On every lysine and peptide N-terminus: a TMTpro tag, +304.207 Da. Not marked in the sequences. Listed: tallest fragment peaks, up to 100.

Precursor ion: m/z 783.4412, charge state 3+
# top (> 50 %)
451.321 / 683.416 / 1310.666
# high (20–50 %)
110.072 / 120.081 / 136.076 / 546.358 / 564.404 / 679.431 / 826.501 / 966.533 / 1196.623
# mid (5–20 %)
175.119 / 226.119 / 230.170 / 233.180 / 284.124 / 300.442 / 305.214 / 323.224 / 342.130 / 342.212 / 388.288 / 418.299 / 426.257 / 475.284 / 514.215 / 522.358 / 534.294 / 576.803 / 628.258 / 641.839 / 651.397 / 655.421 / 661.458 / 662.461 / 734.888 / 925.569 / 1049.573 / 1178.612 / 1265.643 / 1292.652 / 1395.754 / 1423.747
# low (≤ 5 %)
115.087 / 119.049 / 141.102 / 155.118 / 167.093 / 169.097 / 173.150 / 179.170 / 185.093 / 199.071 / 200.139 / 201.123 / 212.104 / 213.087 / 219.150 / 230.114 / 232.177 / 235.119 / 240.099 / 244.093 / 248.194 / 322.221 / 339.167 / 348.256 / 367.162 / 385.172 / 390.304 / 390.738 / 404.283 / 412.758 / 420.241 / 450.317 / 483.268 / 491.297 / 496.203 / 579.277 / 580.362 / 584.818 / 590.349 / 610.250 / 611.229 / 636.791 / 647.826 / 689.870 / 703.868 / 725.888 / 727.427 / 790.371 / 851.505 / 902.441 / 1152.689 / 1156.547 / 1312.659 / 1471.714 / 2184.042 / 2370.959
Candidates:
* IQHPADTENIVFDLK (secure)
Theoretical neutral mass: 2347.3033 Da; Mass error: -0.6 ppm; Backbone bonds with an ion: 14 of 14; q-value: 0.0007; Protein: Isoform 6 of Titin (TTN, Q8WZ42-6); Protein positions: 4605-4619; Species: Homo sapiens; Stretches of unproven order: none
Annotation:
b9	1310.666
y1	451.321
b3	683.416
Imm-H	110.072
b2	546.358
b8	1196.623
y2	564.404
y4	826.501
b6	966.533
y3	679.431
Imm-F	120.081
y5	925.569
b1	418.299
a3	655.421
b10	1423.747
b7-H2O	1049.573
tag ion	305.214
b3 2+	342.212
b8-H2O	1178.612
internal PAD	284.124
b5 2+	426.257
b9-H2O	1292.652
b7 2+	534.294
a10	1395.754
internal PADTEN	628.258
internal PADTE	514.215
internal PA	169.097
internal HP	235.119
b10-NH3 2+	703.868
internal PADT	385.172
b4 2+	390.738
a1	390.304
internal PA-CO	141.102
y7	1152.689
b5	851.505
internal EN	244.093

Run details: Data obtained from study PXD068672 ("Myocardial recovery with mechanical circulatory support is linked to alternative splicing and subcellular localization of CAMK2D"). Derived from Homo sapiens. The sample: material: left ventricular myocardium. The peptides result from digestion with trypsin. Data acquired on Q Exactive HF-X. Fragment peaks have been charge-reduced to 1+ wherever their charge could be determined.